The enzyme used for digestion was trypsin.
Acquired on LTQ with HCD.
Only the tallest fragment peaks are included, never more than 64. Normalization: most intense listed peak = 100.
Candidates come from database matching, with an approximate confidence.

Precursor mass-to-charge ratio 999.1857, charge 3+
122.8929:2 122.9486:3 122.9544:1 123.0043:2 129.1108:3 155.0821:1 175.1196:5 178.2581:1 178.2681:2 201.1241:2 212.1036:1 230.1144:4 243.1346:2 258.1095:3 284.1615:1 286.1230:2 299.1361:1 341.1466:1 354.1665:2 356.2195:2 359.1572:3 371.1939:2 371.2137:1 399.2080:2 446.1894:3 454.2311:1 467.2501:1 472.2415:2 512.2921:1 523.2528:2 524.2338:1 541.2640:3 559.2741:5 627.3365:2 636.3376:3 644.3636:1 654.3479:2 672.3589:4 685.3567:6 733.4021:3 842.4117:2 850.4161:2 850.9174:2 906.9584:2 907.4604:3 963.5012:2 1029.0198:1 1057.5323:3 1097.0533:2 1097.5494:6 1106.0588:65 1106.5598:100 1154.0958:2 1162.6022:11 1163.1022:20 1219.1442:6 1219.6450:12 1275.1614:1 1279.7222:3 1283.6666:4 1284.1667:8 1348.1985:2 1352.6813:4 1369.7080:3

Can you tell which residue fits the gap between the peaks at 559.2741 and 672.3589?
For a gap of 113.0848, the match is leucine or isoleucine (L/I), with residue mass 113.0841.

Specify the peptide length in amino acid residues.
Number of residues: 27.

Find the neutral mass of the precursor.
Subtract 1.00728 from the m/z and multiply the result by 3: 2994.535 Da.

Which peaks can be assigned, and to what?
175.1196 -> y1 +R; 733.4021 -> y7; 1369.7080 -> y12; 685.3567 -> y12^2; 850.4161 -> y15^2 +SNE; 906.9584 -> y16^2 +L; 963.5012 -> y17^2 +I; 1029.0198 -> y18^2 +M; 1057.5323 -> y19^2 +G; 1106.0588 -> y20^2 +P; 1162.6022 -> y21^2 +L; 1219.1442 -> y22^2 +L; 1283.6666 -> y23^2 +E; 201.1241 -> b2 +LS; 559.2741 -> b5 +TQE; 672.3589 -> b6 +L; 1352.6813 -> y12-17; 1097.0533 -> y20-18^2; 1097.5494 -> y20-17^2; 1154.0958 -> y21-17^2; 1275.1614 -> y23-17^2; 284.1615 -> b3-18; 541.2640 -> b5-18; 654.3479 -> b6-18; 644.3636 -> a6; 155.0821 -> PG internal; 212.1036 -> TQ-18 internal; 230.1144 -> TQ internal; 243.1346 -> EL internal; 258.1095 -> QE internal; 286.1230 -> PGM internal; 341.1466 -> NEP internal; 356.2195 -> ELL internal; 359.1572 -> TQE internal; 371.1939 -> QEL internal; 399.2080 -> LPGM internal; 446.1894 -> STQE internal; 472.2415 -> TQEL internal; 512.2921 -> PGMIL internal; 850.9174 -> y15^2 iso1; 907.4604 -> y16^2 iso1; 1106.5598 -> y20^2 iso1; 1163.1022 -> y21^2 iso1; 1219.6450 -> y22^2 iso1; 1284.1667 -> y23^2 iso1

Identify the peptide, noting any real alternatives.
LSTQELLPGMILSNEPGYYRPGSFGIR 99%